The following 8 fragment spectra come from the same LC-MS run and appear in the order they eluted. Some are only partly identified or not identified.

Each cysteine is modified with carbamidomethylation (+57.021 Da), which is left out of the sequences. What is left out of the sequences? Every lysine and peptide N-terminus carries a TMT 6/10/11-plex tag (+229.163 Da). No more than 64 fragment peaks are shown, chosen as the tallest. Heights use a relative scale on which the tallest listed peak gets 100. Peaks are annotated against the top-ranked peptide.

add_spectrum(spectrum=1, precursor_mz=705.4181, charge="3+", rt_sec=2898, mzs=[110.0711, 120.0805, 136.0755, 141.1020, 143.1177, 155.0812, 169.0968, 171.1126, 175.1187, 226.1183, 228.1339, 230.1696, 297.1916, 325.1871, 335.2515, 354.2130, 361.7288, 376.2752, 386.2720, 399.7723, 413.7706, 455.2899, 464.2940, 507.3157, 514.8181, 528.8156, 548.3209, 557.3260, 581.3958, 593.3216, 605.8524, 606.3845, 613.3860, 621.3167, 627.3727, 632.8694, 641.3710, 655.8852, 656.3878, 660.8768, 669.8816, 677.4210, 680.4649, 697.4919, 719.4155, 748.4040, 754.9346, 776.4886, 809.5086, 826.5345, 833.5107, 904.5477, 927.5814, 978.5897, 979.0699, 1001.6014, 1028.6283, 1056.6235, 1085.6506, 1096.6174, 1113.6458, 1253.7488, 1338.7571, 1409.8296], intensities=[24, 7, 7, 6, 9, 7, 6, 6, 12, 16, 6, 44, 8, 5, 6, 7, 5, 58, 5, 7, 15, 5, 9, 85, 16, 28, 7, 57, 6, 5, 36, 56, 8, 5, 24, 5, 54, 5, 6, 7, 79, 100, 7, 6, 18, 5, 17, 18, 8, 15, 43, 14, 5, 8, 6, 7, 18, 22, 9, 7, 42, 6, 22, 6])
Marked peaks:
- y4, 677.42
- y2, 507.32
- b11++, 669.88
- y1, 376.28
- b8++, 557.33
- y3, 606.38
- b10++, 641.37
- cleaved tag, 230.17
- y6, 833.51
- b8, 1113.65
- b9++, 605.85
- b7++, 528.82
- b7, 1056.62
- b11, 1338.76
- y5, 776.49
- b12++, 719.42
- a7, 1028.63
- b13++, 754.93
- internal GPA, 226.12
- b5++, 413.77
- b5, 826.53
- y7, 904.55
- internal VA-CO, 143.12
- b6++, 464.29
- a8, 1085.65
- b5-NH3, 809.51
- y8, 1001.60
- internal GP, 155.08
- b11-H2O++, 660.88
- b4-NH3, 680.46
- b8-NH3, 1096.62
- b8-H2O++, 548.32
- internal PA, 169.10
- internal PA-CO, 141.10
- internal AGV, 228.13
- b3-NH3, 581.40
- b4, 697.49
- internal VA, 171.11
- b6, 927.58
- b6-H2O++, 455.29
- internal PAGV, 325.19
- b1, 386.27
Candidate sequences: {"RVLVETEGPAGVAVMK": "99%"}

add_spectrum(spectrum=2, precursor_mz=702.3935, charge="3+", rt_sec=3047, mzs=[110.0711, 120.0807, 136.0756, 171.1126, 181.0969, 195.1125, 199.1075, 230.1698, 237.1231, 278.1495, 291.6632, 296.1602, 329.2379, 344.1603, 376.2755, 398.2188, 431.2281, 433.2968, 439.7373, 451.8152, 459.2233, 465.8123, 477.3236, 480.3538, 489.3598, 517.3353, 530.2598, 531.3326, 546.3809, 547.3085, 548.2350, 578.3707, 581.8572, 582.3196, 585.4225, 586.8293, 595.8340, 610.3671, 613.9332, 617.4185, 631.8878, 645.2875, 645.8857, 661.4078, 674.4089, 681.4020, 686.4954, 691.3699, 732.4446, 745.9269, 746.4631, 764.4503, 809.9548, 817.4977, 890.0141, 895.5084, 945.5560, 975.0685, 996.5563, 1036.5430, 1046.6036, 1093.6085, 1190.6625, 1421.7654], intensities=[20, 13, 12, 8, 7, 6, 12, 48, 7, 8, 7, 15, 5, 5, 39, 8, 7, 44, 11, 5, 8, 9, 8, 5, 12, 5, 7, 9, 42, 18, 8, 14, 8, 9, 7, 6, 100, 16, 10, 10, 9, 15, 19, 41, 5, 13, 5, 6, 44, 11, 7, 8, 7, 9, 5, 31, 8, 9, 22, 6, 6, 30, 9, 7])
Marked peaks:
- cleaved tag, 230.17
- y1, 376.28
- immonium H, 110.07
- y3, 578.37
- immonium F, 120.08
- b6-H2O++, 439.74
- b3, 582.32
- b5++, 398.22
- y4, 764.45
- y2, 477.32
- b3++, 291.66
Candidate sequences: {"SQHVNTLGQFWTTK": "90%"}
Probable second peptide in the scan: VKPFMTGAAEQIK, 3+, precursor 703.09. Ions: y2 489.36, y3 617.42, b2 686.50, y4 746.46, y5 817.50, y7 945.56, y8 1046.60, y11 1421.77

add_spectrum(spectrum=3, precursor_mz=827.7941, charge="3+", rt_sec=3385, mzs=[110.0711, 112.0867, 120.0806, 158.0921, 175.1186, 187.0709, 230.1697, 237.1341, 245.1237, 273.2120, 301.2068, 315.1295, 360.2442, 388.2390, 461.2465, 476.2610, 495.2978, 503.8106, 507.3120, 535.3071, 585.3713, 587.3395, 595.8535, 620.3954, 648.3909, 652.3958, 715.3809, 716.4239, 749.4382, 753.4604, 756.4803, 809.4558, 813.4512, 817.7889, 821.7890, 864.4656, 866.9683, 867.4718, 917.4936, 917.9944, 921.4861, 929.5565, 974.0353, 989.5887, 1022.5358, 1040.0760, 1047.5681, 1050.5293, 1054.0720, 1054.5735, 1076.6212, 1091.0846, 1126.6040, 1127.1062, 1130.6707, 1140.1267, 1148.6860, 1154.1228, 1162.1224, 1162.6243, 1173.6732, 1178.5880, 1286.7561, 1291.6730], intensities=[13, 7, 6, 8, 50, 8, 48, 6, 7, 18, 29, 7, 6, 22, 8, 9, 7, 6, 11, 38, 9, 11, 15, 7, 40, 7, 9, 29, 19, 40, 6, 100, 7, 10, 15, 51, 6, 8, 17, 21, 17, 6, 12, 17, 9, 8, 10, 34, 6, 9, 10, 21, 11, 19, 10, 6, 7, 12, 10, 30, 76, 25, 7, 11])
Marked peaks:
- y15++, 809.46
- y11-NH3, 1173.67
- b6, 864.47
- y1, 175.12
- cleaved tag, 230.17
- b4, 648.39
- y7, 753.46
- b3, 535.31
- b8, 1050.53
- b1, 301.21
- y13++, 716.42
- b9, 1178.59
- b2, 388.24
- y20++, 1091.08
- y17++ isotope, 917.99
- b5, 749.44
- a1, 273.21
- b7, 921.49
- y9-NH3, 989.59
- y17++, 917.49
- y11++, 595.85
- precursor-H2O+++, 821.79
- y18++, 974.04
- b20++, 1154.12
- b10, 1291.67
- a3, 507.31
- y11-NH3++, 587.34
- y19++, 1047.57
- y10-NH3, 1076.62
- b18++ isotope, 1054.57
- a8, 1022.54
- y5, 585.37
- internal GE, 187.07
- y16++ isotope, 867.47
- y1-NH3, 158.09
- immonium R-NH3, 112.09
- internal GEQ, 315.13
- y12-NH3, 1286.76
- y9-NH3++, 495.30
- y12++, 652.40
- a4, 620.40
- y2-NH3, 245.12
- y16++, 866.97
- y9++, 503.81
- b18++, 1054.07
- a2, 360.24
- immonium F, 120.08
Candidate sequences: {"ASFITDGEQLPSPRPAPLLSR": "99%"}

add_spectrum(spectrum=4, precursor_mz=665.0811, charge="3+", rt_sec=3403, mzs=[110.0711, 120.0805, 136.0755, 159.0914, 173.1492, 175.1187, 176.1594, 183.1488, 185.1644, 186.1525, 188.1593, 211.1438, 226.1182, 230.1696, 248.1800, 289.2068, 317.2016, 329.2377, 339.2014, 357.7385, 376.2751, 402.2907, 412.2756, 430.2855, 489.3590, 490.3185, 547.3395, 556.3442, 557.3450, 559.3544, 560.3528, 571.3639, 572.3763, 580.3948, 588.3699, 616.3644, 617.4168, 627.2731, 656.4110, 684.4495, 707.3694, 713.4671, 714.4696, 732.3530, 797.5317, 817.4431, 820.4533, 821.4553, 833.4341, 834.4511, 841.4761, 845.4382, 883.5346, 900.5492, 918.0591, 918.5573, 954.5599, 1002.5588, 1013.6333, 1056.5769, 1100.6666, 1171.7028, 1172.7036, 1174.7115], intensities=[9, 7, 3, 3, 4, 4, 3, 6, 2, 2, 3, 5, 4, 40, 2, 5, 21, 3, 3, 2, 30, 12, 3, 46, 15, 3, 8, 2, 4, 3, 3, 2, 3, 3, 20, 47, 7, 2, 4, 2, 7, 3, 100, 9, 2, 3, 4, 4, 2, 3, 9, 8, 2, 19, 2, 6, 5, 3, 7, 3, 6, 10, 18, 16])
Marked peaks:
- cleaved tag, 230.17
- y1, 376.28
- y2, 489.36
- immonium Y, 136.08
- y6++, 580.39
- b5-NH3, 817.44
- b5, 834.45
Candidate sequences: {"QVYVDKLAELK": "90%"}
Probable second peptide in the scan: SLWPQIK, 2+, precursor 665.42. Ions: b2 430.29, b3 616.36, y3 617.42, y4 714.47, b5 841.48, y5 900.55, b6 954.56, y6 1013.63

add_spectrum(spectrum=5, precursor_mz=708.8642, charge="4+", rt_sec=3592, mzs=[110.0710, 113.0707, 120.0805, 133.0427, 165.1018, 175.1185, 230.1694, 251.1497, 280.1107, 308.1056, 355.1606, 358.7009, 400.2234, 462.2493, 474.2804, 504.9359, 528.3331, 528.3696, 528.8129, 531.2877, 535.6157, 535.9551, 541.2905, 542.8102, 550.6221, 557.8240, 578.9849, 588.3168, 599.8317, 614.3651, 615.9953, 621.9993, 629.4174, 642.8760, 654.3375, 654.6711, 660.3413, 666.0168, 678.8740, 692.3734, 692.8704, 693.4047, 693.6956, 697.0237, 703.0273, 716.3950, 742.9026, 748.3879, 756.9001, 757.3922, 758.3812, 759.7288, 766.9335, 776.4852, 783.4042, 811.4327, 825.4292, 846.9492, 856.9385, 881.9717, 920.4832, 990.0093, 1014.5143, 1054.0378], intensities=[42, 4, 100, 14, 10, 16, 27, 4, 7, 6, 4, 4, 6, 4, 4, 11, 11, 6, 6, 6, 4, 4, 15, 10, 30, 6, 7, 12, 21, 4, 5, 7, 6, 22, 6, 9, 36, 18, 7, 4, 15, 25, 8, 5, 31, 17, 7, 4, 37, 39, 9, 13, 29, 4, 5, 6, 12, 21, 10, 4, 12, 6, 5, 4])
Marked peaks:
- immonium F, 120.08
- cleaved tag, 230.17
- b5, 716.40
- y1, 175.12
- immonium C(cam), 133.04
- b3, 528.33
- y13++, 856.94
- y12++, 783.40
Candidate sequences: {"AVQMGMSSVFFNKGENCIAAGR": "60%"}

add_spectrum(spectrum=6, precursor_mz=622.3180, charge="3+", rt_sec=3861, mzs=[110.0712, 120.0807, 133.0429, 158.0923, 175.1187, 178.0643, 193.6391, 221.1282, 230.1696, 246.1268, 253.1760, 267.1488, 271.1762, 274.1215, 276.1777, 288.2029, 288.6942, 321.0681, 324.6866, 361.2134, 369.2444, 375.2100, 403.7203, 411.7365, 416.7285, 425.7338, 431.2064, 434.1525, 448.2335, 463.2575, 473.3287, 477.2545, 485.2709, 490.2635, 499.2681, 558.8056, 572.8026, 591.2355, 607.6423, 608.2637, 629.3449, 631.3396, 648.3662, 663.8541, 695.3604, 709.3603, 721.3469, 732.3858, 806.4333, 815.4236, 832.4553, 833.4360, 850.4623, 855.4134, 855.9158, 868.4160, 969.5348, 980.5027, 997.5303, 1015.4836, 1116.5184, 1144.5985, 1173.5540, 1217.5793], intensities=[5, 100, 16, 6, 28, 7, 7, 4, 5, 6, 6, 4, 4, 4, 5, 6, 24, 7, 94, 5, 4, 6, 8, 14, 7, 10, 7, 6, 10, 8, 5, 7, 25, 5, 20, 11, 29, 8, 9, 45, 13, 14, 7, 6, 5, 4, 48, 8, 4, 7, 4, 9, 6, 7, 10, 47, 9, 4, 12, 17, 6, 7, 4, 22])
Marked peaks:
- immonium F, 120.08
- b3++, 324.69
- y5, 721.35
- y6, 868.42
- y4, 608.26
- b7++, 572.80
- y1, 175.12
- y9, 1217.58
- b6++, 499.27
- y7, 1015.48
- immonium C(cam), 133.04
- b3-NH3, 631.34
- b8++, 629.34
- b6, 997.53
- y3, 448.23
- b5++, 425.73
- b5-NH3, 833.44
- a6, 969.53
- b4-NH3, 732.39
- y4-NH3, 591.24
- b5-H2O++, 416.73
- b1++, 193.64
- b7, 1144.60
- y3-NH3, 431.21
- internal CC, 321.07
- b3, 648.37
- internal LCC, 434.15
- y1-NH3, 158.09
- internal LC-CO, 246.13
- b4++, 375.21
- b5, 850.46
- y2, 288.20
- cleaved tag, 230.17
- b6-H2O++, 490.26
- internal LC, 274.12
- b9++, 709.36
- b5-H2O, 832.46
- y2-NH3, 271.18
- b6-NH3, 980.50
Candidate sequences: {"RFDTTFFLCCLR": "99%"}

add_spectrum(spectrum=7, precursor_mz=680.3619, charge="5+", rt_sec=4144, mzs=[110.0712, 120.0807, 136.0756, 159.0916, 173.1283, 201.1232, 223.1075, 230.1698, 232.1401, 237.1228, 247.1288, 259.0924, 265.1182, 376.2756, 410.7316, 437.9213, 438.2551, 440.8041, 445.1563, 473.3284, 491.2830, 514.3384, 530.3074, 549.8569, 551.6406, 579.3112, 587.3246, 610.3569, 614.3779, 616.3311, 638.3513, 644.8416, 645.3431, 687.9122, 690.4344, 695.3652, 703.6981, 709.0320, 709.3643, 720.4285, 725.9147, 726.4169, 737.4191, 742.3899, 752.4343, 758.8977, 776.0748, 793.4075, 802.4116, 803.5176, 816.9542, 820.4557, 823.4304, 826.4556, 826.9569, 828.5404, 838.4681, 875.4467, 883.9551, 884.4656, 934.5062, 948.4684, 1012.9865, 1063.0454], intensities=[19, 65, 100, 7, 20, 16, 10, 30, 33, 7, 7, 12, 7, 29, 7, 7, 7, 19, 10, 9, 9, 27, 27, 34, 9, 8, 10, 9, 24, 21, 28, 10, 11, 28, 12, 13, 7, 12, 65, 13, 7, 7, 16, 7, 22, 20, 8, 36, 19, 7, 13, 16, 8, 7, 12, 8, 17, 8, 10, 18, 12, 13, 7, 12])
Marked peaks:
- immonium Y, 136.08
- immonium F, 120.08
- b11-NH3++, 793.41
- y5++, 549.86
- cleaved tag, 230.17
- y1, 376.28
- y7++, 687.91
- y4++, 514.34
- y6++, 614.38
- y8++, 752.43
- y3++, 440.80
- y9++, 816.95
- b3, 587.32
Candidate sequences: {"ELDKNGDGEVSYEEFEAFFKK": "90%"}

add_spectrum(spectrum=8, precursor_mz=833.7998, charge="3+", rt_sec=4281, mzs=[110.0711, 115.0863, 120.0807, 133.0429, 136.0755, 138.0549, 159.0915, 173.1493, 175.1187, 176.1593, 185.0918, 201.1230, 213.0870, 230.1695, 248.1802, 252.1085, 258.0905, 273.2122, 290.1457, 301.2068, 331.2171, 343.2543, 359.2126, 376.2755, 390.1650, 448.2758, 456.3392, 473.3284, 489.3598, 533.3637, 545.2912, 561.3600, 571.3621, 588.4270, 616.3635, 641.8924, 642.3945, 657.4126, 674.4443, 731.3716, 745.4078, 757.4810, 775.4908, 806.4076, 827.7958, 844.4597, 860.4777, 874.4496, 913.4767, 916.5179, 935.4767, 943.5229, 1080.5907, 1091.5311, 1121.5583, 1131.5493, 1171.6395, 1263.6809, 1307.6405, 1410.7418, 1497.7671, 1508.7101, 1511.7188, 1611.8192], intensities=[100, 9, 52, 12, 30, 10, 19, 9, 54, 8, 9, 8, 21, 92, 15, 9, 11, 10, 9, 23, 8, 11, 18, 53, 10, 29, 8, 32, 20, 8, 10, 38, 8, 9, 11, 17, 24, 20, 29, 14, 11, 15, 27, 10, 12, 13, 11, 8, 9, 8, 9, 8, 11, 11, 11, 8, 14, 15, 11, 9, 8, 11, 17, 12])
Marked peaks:
- cleaved tag, 230.17
- y1, 175.12
- immonium F, 120.08
- b3, 561.36
- b4, 674.44
- b2, 448.28
- b5, 775.49
- b1, 301.21
- b5-H2O, 757.48
- y9, 1263.68
- y12, 1611.82
- precursor-H2O+++, 827.80
- a1, 273.21
- y12++, 806.41
- y14++, 913.48
- y10, 1410.74
- y2, 290.15
- y11, 1497.77
- a3, 533.36
Candidate sequences: {"AFIITINSFGTELSKEDR": "99%"}

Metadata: Species of origin: Mus musculus. The sample: strain: C57BL/6N; sex: male and female mixed in TMT set. The digesting enzyme was trypsin. MS instrument: Orbitrap Exploris 240 | fragmentation: HCD.